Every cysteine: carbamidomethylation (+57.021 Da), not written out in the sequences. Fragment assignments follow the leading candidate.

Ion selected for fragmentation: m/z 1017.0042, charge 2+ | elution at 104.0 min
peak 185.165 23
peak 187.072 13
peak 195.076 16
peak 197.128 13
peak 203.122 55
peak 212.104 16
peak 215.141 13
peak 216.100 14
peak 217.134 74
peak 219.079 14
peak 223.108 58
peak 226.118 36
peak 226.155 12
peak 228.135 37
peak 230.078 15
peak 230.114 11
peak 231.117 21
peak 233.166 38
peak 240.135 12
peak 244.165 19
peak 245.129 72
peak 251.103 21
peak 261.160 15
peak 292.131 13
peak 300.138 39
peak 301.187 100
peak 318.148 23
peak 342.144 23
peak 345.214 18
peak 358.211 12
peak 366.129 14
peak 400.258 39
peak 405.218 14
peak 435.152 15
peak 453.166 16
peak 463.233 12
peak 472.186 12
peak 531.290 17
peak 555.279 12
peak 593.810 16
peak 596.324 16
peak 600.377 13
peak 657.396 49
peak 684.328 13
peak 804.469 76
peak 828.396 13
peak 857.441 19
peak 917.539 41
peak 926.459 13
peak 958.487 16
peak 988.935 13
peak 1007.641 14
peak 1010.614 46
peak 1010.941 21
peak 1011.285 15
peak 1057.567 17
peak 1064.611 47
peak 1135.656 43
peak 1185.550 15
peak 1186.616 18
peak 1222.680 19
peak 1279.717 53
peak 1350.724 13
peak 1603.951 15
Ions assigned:
203.12: a(2)
216.10: int. AGS
226.16: y(2)-H2O
231.12: b(2)
244.17: y(2)
292.13: int. FGS
300.14: b(3)-H2O
301.19: y(3)
318.15: b(3)
366.13: int. YSD
400.26: y(4)
600.38: y(6)
657.40: y(7)
804.47: y(8)
917.54: y(9)
1064.61: y(10)
1135.66: y(11)
1222.68: y(12)
1279.72: y(13)
1350.72: y(14)
Plausible peptides:
1. VMSYSDAGSAFIFGSLVGPK 0.98
Mods: none
Formula: C93H141N21O28S
Precursor mass error: -1.8 ppm
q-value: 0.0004
Precursor neutral mass: 2031.994 Da

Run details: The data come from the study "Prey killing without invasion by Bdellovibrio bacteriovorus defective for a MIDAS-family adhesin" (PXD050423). Experimental condition: organism: Escherichia coli prey with Bdellovibrio bacteriovorus predator; strain: B. bacteriovorus HD100 Δbd0875 on E. coli S17-1; material: empty bdelloplasts enriched by Percoll gradient; genotype: predator deletion of bd0875 (MIDAS adhesin). The sample was digested using trypsin. Spectra were acquired by HCD fragmentation; the instrument was Q Exactive.